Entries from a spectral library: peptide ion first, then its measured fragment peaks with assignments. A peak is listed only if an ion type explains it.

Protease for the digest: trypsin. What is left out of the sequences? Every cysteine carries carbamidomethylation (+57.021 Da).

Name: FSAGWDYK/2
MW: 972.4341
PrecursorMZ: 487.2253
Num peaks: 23
84.081 16 imm. K-NH3
88.039 2 imm. D
101.071 1 int AG-CO
120.081 100 imm. F
129.066 1 int AG
129.102 12 y1-H2O
130.086 4 y1-NH3
136.076 8 imm. Y
147.113 8 y1
159.092 8 imm. W
207.113 15 a2
217.097 8 b2-H2O
235.107 5 b2
244.107 1 int GW
288.135 1 b3-H2O
310.176 15 y2
359.133 4 int GWD
425.201 4 y3
430.172 1 int AGWD
611.281 1 y4
668.303 4 y5
739.341 7 y6
826.374 4 y7
P(correct): 99%

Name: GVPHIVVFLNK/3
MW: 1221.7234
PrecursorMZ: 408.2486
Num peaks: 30
86.096 17 imm. L/I
87.055 2 imm. N
110.071 14 imm. H
120.081 12 imm. F
129.102 100 a2
130.086 5 y1-NH3
147.113 7 y1
157.097 13 b2
199.144 1 int VV
207.125 7 int PH-CO
213.160 3 int IV
223.156 4 int HI-CO
235.119 40 int PH
243.146 2 y2-H2O
244.129 3 y2-NH3
247.144 1 int VF
251.151 4 int HI
261.156 13 y2
312.228 3 int IVV
346.212 3 int VVF
348.201 5 int PHI
374.241 5 y3
447.272 4 int VPHI
459.298 2 int IVVF
521.308 6 y4
546.340 3 int PHIVV
620.375 3 y5
693.405 3 int PHIVVF
719.445 6 y6
832.527 6 y7
P(correct): 99%

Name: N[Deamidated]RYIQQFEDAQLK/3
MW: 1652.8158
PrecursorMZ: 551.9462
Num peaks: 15
120.081 100 imm. F
129.102 58 y1-H2O
130.086 32 y1-NH3
136.076 62 imm. Y
147.113 48 y1
257.126 6 int QQ
260.197 11 y2
272.136 12 b2
435.202 29 b3
459.296 9 y4
520.289 13 a4
548.285 40 b4
676.341 18 b5
703.367 34 y6
804.397 17 b6
P(correct): 99%

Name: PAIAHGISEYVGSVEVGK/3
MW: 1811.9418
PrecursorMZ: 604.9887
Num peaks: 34
129.102 33 y1-H2O
130.086 3 y1-NH3
136.076 100 imm. Y
141.102 16 a2
147.113 5 y1
157.097 5 int VG
169.097 17 b2
183.113 3 int IS-H2O
186.124 5 y2-H2O
187.108 3 y2-NH3
195.087 3 int HG
201.123 5 int IS
204.134 29 y2
217.082 4 int SE
229.118 7 int VE
282.181 3 b3
303.202 31 y3
373.173 21 int GSVE
380.146 4 int SEY
432.246 17 y4
462.279 3 a5
490.276 7 b5
529.282 4 b6-H2O
531.313 5 y5
547.298 16 b6
618.348 6 y6
660.382 18 b7
675.365 93 y7
747.416 6 b8
774.438 24 y8
876.456 44 b9
937.499 6 y9
1039.522 25 b10
1153.572 12 y11
P(correct): 99%